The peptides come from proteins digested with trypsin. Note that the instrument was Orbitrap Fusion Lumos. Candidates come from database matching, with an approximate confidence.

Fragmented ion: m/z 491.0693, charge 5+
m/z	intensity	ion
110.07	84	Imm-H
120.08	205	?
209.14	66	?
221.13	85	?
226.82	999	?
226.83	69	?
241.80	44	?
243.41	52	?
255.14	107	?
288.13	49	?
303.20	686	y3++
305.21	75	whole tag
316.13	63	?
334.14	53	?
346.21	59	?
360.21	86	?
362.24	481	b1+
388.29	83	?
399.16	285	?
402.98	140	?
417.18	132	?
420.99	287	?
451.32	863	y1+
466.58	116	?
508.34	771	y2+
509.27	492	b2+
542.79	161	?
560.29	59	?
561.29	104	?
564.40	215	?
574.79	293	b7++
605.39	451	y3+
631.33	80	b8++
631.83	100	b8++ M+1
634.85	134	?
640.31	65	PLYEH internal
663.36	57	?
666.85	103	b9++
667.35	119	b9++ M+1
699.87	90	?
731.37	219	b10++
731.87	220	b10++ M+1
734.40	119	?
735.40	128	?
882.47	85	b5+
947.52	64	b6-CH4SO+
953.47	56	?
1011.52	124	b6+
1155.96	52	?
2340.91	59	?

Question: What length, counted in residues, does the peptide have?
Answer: Length: 17 residues.

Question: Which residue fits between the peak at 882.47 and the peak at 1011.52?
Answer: gap=129.05; residue=glutamate (E); residue mass=129.04

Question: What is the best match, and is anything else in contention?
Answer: (+304.21)-GM(+15.99)PLYEHIAELNGTPGK(+304.21)
How sure: 99%
Other contenders: none